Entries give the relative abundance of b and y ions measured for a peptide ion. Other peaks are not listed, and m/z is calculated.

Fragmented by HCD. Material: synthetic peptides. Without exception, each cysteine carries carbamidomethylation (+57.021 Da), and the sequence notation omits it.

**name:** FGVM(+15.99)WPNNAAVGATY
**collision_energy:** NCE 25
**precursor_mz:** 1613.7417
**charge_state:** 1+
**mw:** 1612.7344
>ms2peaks
    451.201/0.03 "b4"
    510.256/0.01 "y5"
    581.293/0.01 "y6"
    637.280/0.13 "b5"
    652.330/0.01 "y7"
    734.333/0.04 "b6"
    766.373/0.01 "y8"
    848.376/0.10 "b7"
    962.419/0.14 "b8"
    977.469/0.99 "y10"
    1033.456/0.38 "b9"
    1104.493/0.40 "b10"
    1163.548/0.26 "y11"
    1203.562/1.00 "b11"
    1260.583/0.12 "b12"
    1310.583/0.09 "y12"
    1331.620/0.31 "b13"
    1409.652/0.02 "y13"
    1432.668/0.19 "b14"
    1466.673/0.01 "y14"

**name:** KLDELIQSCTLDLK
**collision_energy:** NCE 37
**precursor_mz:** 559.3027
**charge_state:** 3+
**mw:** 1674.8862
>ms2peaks
    147.113/0.24 "y1"
    242.186/0.12 "b2"
    260.197/0.65 "y2"
    357.213/0.11 "b3"
    375.224/0.30 "y3"
    486.256/0.29 "b4"
    488.308/0.14 "y4"
    589.356/0.35 "y5"
    599.340/1.00 "b5"
    712.424/0.38 "b6"
    749.386/0.16 "y6"
    836.418/0.51 "y7"
    964.477/0.05 "y8"

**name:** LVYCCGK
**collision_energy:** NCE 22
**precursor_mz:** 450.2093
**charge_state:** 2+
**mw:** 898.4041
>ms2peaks
    147.113/0.03 "y1"
    213.160/0.26 "b2"
    344.133/0.09 "y5^2+"
    364.165/0.03 "y3"
    376.223/0.01 "b3"
    524.196/0.08 "y4"
    687.259/1.00 "y5"

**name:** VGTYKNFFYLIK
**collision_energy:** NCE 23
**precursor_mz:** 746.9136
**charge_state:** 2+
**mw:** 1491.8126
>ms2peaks
    147.113/1.00 "y1"
    157.097/0.04 "b2"
    258.145/0.29 "b3"
    260.197/0.90 "y2"
    373.281/0.35 "y3"
    421.208/0.24 "b4"
    479.245/0.03 "b8^2+"
    536.344/0.25 "y4"
    536.813/0.09 "y8^2+"
    549.303/0.32 "b5"
    560.777/0.57 "b9^2+"
    617.319/0.74 "b10^2+"
    618.345/0.47 "y9^2+"
    663.346/0.13 "b6"
    668.869/0.86 "y10^2+"
    673.861/0.25 "b11^2+"
    683.413/0.21 "y5"
    697.379/0.96 "y11^2+"
    810.414/0.14 "b7"
    830.481/0.21 "y6"
    944.524/0.98 "y7"
    957.483/0.29 "b8"
    1072.619/0.42 "y8"
    1120.546/0.47 "b9"
    1233.630/0.81 "b10"
    1235.682/0.14 "y9"
    1346.714/0.57 "b11"

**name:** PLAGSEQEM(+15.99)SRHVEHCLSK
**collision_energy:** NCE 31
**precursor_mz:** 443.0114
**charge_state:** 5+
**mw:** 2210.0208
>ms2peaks
    147.113/0.84 "y1"
    211.144/0.95 "b2"
    234.145/0.95 "y2"
    282.181/0.84 "b3"
    322.663/0.34 "y5^2+"
    339.203/1.00 "b4"
    347.229/0.24 "y3"
    387.184/0.07 "y6^2+"
    418.212/0.08 "y10^3+"
    426.235/0.66 "b5"
    436.718/0.25 "y7^2+"
    467.224/0.25 "y11^3+"
    505.248/0.29 "y8^2+"
    507.260/0.65 "y4"
    510.238/0.40 "y12^3+"
    552.924/0.08 "y13^3+"
    555.277/0.11 "b6"
    568.930/0.11 "b15^3+"
    626.814/0.24 "y10^2+"
    644.318/0.58 "y5"
    700.332/0.19 "y11^2+"
    764.853/0.10 "y12^2+"
    773.361/0.46 "y6"
    872.429/0.08 "y7"

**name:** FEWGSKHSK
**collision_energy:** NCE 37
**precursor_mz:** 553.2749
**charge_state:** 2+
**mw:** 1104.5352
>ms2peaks
    147.113/1.00 "y1"
    234.145/0.14 "y2"
    277.118/0.25 "b2"
    371.204/0.38 "y3"
    415.219/0.10 "y7^2+"
    643.352/0.39 "y6"
    829.432/0.52 "y7"

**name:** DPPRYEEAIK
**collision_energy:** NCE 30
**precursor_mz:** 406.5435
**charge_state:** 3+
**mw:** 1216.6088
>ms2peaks
    147.113/0.25 "y1"
    213.087/0.06 "b2"
    260.197/0.07 "y2"
    331.234/0.04 "y3"
    454.745/0.03 "y7^2+"
    460.277/0.03 "y4"
    503.272/1.00 "y8^2+"
    551.798/0.05 "y9^2+"
    752.383/0.02 "y6"

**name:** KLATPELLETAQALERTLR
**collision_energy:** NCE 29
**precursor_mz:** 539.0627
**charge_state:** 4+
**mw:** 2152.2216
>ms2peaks
    175.119/0.04 "y1"
    256.166/0.01 "b5^2+"
    288.203/0.01 "y2"
    313.223/0.01 "b3"
    320.687/0.03 "b6^2+"
    329.530/0.01 "y8^3+"
    337.701/0.01 "y5^2+"
    353.209/0.01 "y9^3+"
    377.229/0.04 "b7^2+"
    386.891/0.01 "y10^3+"
    389.251/0.01 "y3"
    394.243/0.02 "y6^2+"
    414.271/0.07 "b4"
    429.761/0.07 "y7^2+"
    429.905/0.01 "y11^3+"
    433.771/0.02 "b8^2+"
    467.600/0.03 "y12^3+"
    493.791/0.11 "y8^2+"
    498.292/0.02 "b9^2+"
    505.295/0.01 "y13^3+"
    511.324/0.01 "b5"
    529.309/0.21 "y9^2+"
    545.352/0.01 "y4"
    548.816/0.01 "b10^2+"
    579.833/0.67 "y10^2+"
    580.660/0.03 "y15^3+"
    614.342/0.01 "y16^3+"
    640.366/0.32 "b6"
    644.354/1.00 "y11^2+"
    683.882/0.01 "b13^2+"
    700.896/0.34 "y12^2+"
    753.451/0.37 "b7"
    757.438/0.08 "y13^2+"
    821.960/0.01 "y14^2+"
    866.535/0.05 "b8"
    995.577/0.01 "b9"

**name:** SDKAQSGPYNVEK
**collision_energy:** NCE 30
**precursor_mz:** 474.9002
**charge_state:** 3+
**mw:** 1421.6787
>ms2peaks
    147.113/0.31 "y1"
    203.066/0.20 "b2"
    265.632/0.05 "b5^2+"
    276.155/0.21 "y2"
    309.148/0.11 "b6^2+"
    331.161/0.04 "b3"
    337.659/0.08 "b7^2+"
    375.195/0.77 "y6^2+"
    402.198/0.11 "b4"
    403.706/0.15 "y7^2+"
    447.222/0.03 "y8^2+"
    489.267/0.46 "y4"
    530.257/0.55 "b5"
    610.817/0.21 "y11^2+"
    652.330/0.75 "y5"
    668.331/0.15 "y12^2+"
    674.310/0.25 "b7"
    749.383/1.00 "y6"
    806.404/0.30 "y7"
    893.436/0.20 "y8"
    934.427/0.03 "b9"
    1048.469/0.03 "b10"
    1092.532/0.03 "y10"

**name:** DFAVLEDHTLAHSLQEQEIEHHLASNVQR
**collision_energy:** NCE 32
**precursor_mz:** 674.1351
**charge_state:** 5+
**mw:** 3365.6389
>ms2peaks
    175.119/0.11 "y1"
    263.103/0.80 "b2"
    303.178/0.03 "y2"
    334.140/0.37 "b3"
    402.246/0.02 "y3"
    433.208/0.04 "b4"
    462.754/0.31 "y8^2+"
    516.289/0.04 "y4"
    531.284/0.19 "y9^2+"
    595.805/0.07 "y10^2+"
    603.321/0.21 "y5"
    644.329/0.03 "y16^3+"
    652.347/0.15 "y11^2+"
    673.340/0.04 "y17^3+"
    674.358/1.00 "y6"
    716.868/0.11 "y12^2+"
    719.026/0.07 "y18^3+"
    726.355/0.02 "b19^3+"
    742.705/0.03 "y19^3+"
    780.400/0.12 "y20^3+"
    780.898/0.11 "y13^2+"
    787.442/0.52 "y7"
    814.082/0.08 "y21^3+"
    845.419/0.23 "y14^2+"
    859.769/0.10 "y22^3+"
    898.111/0.09 "y23^3+"
    898.437/0.18 "b23^3+"
    909.448/0.20 "y15^2+"
    924.501/0.28 "y8"
    941.125/0.16 "y24^3+"
    965.990/0.12 "y16^2+"
    978.820/0.16 "y25^3+"
    1009.506/0.23 "y17^2+"
    1061.560/0.11 "y9"
    1078.036/0.09 "y18^2+"
    1113.554/0.06 "y19^2+"
    1170.096/0.04 "y20^2+"
    1190.603/0.06 "y10"
    1212.589/0.01 "b11"
    1220.620/0.01 "y21^2+"
    1303.687/0.03 "y11"
    1432.729/0.01 "y12"

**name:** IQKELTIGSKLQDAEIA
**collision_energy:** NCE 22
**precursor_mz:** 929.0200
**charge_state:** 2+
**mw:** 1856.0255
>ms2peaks
    203.139/0.02 "y2"
    242.150/0.07 "b2"
    332.182/0.01 "y3"
    370.245/0.03 "b3"
    403.219/0.02 "y4"
    499.287/0.04 "b4"
    518.246/0.01 "y5"
    612.372/0.06 "b5"
    646.304/0.02 "y6"
    670.401/0.01 "b12^2+"
    713.419/0.04 "b6"
    727.914/0.09 "b13^2+"
    759.388/0.02 "y7"
    763.433/0.10 "b14^2+"
    808.449/0.14 "y15^2+"
    826.503/0.14 "b7"
    827.954/0.67 "b15^2+"
    872.478/0.02 "y16^2+"
    883.525/0.02 "b8"
    884.496/1.00 "b16^2+"
    887.483/0.02 "y8"
    970.557/0.02 "b9"
    974.515/0.03 "y9"
    1031.537/0.12 "y10"
    1098.652/0.02 "b10"
    1144.621/0.04 "y11"
    1211.736/0.02 "b11"
    1245.668/0.05 "y12"
    1339.794/0.03 "b12"
    1358.753/0.02 "y13"
    1454.821/0.01 "b13"
    1487.795/0.02 "y14"
    1525.858/0.01 "b14"
    1615.890/0.01 "y15"

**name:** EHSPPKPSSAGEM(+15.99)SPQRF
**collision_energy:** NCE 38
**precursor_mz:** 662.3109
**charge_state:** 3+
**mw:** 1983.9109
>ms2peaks
    166.086/0.03 "y1"
    267.109/1.00 "b2"
    274.153/0.07 "y4^2+"
    322.187/0.06 "y2"
    354.141/0.25 "b3"
    391.187/0.01 "y6^2+"
    450.246/0.05 "y3"
    538.262/0.01 "b11^2+"
    547.299/0.39 "y4"
    634.331/0.30 "y5"
    655.296/0.08 "y12^2+"
    719.343/0.03 "y13^2+"
    767.870/0.03 "y14^2+"
    781.366/0.13 "y6"
    816.396/0.25 "y15^2+"
    859.912/0.05 "y16^2+"
    860.426/0.03 "b8"
    910.409/0.04 "y7"
    910.423/0.04 "b17^2+"
    967.430/0.16 "y8"
    1038.467/0.08 "y9"
    1125.499/0.05 "y10"
    1212.531/0.07 "y11"
    1309.584/0.21 "y12"
    1437.679/0.03 "y13"
    1534.732/0.03 "y14"

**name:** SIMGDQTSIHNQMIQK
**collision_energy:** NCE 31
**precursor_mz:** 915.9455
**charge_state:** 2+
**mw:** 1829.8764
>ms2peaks
    147.113/0.16 "y1"
    201.123/0.40 "b2"
    275.171/0.42 "y2"
    388.255/0.14 "y3"
    664.343/0.19 "y11^2+"
    750.367/0.16 "y13^2+"
    761.397/0.14 "y6"
    815.887/1.00 "y14^2+"
    898.456/0.60 "y7"
    1098.572/0.34 "y9"
    1199.620/0.20 "y10"
    1499.727/0.18 "y13"
    1556.720/0.20 "b14"

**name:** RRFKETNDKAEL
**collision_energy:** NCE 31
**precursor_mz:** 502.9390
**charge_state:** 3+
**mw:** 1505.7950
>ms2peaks
    132.102/0.12 "y1"
    261.145/0.05 "y2"
    359.211/0.06 "b5^2+"
    466.757/0.06 "b7^2+"
    524.269/1.00 "y9^2+"
    524.270/1.00 "b8^2+"
    588.318/0.53 "b9^2+"
    623.836/0.40 "b10^2+"
    688.357/0.21 "b11^2+"
    689.346/0.05 "y6"